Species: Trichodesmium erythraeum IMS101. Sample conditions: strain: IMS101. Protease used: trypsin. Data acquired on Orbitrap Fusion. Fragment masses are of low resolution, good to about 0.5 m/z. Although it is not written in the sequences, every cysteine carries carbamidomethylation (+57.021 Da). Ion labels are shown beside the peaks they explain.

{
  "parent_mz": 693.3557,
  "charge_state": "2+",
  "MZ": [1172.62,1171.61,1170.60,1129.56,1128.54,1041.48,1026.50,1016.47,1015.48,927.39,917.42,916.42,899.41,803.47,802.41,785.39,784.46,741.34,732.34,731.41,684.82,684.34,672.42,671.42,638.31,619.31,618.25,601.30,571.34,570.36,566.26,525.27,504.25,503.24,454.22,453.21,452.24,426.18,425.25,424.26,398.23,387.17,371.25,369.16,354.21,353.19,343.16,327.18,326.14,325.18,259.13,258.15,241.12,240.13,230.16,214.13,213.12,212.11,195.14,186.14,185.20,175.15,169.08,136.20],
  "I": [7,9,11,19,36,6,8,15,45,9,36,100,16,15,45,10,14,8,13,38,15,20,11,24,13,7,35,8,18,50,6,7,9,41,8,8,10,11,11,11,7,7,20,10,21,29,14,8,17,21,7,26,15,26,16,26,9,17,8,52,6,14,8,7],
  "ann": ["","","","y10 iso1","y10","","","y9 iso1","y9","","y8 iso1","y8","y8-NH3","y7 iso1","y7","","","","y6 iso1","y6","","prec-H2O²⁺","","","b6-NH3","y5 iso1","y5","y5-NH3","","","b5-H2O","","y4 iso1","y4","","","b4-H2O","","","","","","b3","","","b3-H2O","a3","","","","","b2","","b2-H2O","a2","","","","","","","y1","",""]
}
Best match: QELVNAIDQAER, 0.99
Molecular formula: C57H96N18O22
Calculated monoisotopic mass: 1384.6947 Da
Intensity explained: 57%
Observed mass: 1384.697 Da
Order not shown by the fragments: Q1-E2, Q9-E11